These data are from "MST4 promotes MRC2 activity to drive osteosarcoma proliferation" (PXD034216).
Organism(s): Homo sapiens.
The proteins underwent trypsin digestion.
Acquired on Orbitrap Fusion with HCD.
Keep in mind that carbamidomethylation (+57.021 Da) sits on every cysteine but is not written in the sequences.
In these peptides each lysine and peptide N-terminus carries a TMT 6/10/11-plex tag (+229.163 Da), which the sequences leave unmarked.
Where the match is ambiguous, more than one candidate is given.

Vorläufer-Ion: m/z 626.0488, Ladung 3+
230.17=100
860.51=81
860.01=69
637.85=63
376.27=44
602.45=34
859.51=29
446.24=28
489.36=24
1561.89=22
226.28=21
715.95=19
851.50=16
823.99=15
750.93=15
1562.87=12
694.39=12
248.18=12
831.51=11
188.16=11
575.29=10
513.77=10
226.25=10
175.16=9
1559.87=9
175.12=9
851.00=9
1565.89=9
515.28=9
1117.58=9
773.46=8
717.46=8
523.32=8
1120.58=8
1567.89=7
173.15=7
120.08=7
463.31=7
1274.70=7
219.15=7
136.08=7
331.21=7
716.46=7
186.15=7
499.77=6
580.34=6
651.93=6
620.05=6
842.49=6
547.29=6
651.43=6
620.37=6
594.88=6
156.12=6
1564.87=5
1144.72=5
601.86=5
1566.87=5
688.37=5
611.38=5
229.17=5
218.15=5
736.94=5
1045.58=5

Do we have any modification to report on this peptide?
No modifications to list.

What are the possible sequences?
TDELKNDLLK
Estimated confidence: 99%
Next best: none found

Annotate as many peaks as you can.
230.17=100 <cleaved tag>
860.51=81 <?>
860.01=69 <?>
637.85=63 <b7^2>
376.27=44 <y1>
602.45=34 <y3>
859.51=29 <?>
446.24=28 <b2>
489.36=24 <y2>
1561.89=22 <?>
226.28=21 <?>
715.95=19 <y8^2>
851.50=16 <?>
823.99=15 <?>
750.93=15 <b9^2>
1562.87=12 <?>
694.39=12 <b8^2>
248.18=12 <?>
831.51=11 <y5>
188.16=11 <?>
575.29=10 <b3>
513.77=10 <?>
226.25=10 <?>
175.16=9 <?>
1559.87=9 <?>
175.12=9 <?>
851.00=9 <?>
1565.89=9 <?>
515.28=9 <?>
1117.58=9 <?>
773.46=8 <y9^2>
717.46=8 <y4>
523.32=8 <b5^2>
1120.58=8 <?>
1567.89=7 <?>
173.15=7 <?>
120.08=7 <?>
463.31=7 <?>
1274.70=7 <b7>
219.15=7 <?>
136.08=7 <?>
331.21=7 <b1>
716.46=7 <?>
186.15=7 <?>
499.77=6 <?>
580.34=6 <b6^2>
651.93=6 <?>
620.05=6 <precursor-H2O^3>
842.49=6 <?>
547.29=6 <a3>
651.43=6 <y7^2>
620.37=6 <precursor-NH3^3>
594.88=6 <y6^2>
156.12=6 <?>
1564.87=5 <?>
1144.72=5 <?>
601.86=5 <?>
1566.87=5 <?>
688.37=5 <b4>
611.38=5 <?>
229.17=5 <?>
218.15=5 <?>
736.94=5 <?>
1045.58=5 <?>

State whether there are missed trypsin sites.
n = 1; after K5.